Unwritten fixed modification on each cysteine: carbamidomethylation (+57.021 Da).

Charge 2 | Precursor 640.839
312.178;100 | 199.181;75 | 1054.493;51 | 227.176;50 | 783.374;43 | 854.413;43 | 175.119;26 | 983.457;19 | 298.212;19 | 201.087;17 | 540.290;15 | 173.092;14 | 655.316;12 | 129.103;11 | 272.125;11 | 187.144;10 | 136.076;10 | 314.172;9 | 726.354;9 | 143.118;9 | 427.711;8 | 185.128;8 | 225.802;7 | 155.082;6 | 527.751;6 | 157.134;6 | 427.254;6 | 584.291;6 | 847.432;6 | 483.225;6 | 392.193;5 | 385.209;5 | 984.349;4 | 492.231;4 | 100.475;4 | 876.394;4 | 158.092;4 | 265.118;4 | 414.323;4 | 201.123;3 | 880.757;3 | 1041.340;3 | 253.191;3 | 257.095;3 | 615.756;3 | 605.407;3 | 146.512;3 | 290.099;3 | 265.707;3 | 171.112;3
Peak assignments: int LA-CO (157.134), y1-NH3 (158.092), int AE-CO (173.092), y1 (175.119), int LA (185.128), a2 (199.181), int AE (201.087), b2 (227.176), int AEA (272.125), b3 (298.212), y2 (312.178), int LAE (314.172), int LAEA (385.209), y7(2+) (392.193), b4 (427.254), y8(2+) (427.711), y9-H2O(2+) (483.225), y9(2+) (492.231), y10(2+) (527.751), y4 (540.290), y11(2+) (584.291), y5 (655.316), y6 (726.354), y7 (783.374), y8 (854.413), y9 (983.457), y10 (1054.493)
Match: LLAEAGADLDHR
Conf.: fairly confident, 90%
Calculated monoisotopic mass: 1279.6521 Da | Explained intensity: 84% | Observed mass: 1279.663 Da | Order not shown by the fragments: L9-D10

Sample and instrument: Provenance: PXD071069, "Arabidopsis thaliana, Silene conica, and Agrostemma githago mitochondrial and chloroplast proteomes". Sample conditions: organism: Arabidopsis thaliana; strain: Col-0; material: purified chloroplasts from rosette leaves; time: about 9 weeks after sowing; medium: potting mix, short day (10 h light); extract: PreOmics iST lysis, S-trap tryptic digest. Protein cleavage by trypsin. Fragmentation by HCD; spectra measured on Q Exactive HF.